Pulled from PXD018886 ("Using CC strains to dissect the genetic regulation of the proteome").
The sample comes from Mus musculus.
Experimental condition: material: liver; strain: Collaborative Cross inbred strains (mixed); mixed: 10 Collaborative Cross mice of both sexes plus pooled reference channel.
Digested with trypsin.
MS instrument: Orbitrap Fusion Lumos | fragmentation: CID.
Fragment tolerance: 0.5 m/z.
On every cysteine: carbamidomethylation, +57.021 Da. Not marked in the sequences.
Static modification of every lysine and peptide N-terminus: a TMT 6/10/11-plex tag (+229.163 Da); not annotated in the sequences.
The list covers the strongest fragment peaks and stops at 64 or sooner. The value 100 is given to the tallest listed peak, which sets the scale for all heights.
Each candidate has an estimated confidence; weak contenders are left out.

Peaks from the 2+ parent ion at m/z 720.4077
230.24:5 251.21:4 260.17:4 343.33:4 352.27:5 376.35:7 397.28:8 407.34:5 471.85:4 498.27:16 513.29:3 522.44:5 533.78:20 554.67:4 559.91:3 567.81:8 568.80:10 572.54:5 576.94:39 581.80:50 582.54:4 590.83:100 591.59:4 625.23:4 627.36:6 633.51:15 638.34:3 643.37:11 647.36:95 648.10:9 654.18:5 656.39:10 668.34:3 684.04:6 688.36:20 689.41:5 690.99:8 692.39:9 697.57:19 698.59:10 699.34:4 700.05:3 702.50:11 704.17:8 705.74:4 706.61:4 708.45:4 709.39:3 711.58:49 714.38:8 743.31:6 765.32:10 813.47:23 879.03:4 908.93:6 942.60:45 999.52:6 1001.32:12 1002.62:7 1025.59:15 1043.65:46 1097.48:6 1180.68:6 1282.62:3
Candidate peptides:
1. LTQAAVETHLQ | near certain, 99%
PTMs: only the fixed ones
Calculated monoisotopic mass: 1438.7983 Da
Protein match: Atypical kinase COQ8A, mitochondrial (Coq8a, Q60936)
Position in protein: 18-28
Species: Mus musculus
Measured neutral mass: 1438.801 Da
Assignments:
230.24 5 n/a
251.21 4 n/a
260.17 4 y2
343.33 4 b1
352.27 5 n/a
376.35 7 n/a
397.28 8 y3
407.34 5 n/a
471.85 4 n/a
498.27 16 y4
513.29 3 n/a
522.44 5 n/a
533.78 20 n/a
554.67 4 n/a
559.91 3 n/a
567.81 8 n/a
568.80 10 n/a
572.54 5 b3
576.94 39 n/a
581.80 50 n/a
582.54 4 n/a
590.83 100 b9^2
591.59 4 n/a
625.23 4 n/a
627.36 6 y5
633.51 15 n/a
638.34 3 n/a
643.37 11 b4
647.36 95 b10^2
648.10 9 n/a
654.18 5 n/a
656.39 10 n/a
668.34 3 n/a
684.04 6 n/a
688.36 20 n/a
689.41 5 n/a
690.99 8 n/a
692.39 9 n/a
697.57 19 b5-17
698.59 10 b5-17 iso1
699.34 4 n/a
700.05 3 n/a
702.50 11 n/a
704.17 8 n/a
705.74 4 n/a
706.61 4 n/a
708.45 4 y6-18
709.39 3 n/a
711.58 49 parent-18^2
714.38 8 b5
743.31 6 n/a
765.32 10 n/a
813.47 23 b6
879.03 4 n/a
908.93 6 n/a
942.60 45 b7
999.52 6 n/a
1001.32 12 n/a
1002.62 7 n/a
1025.59 15 b8-18
1043.65 46 b8
1097.48 6 y10
1180.68 6 b9
1282.62 3 n/a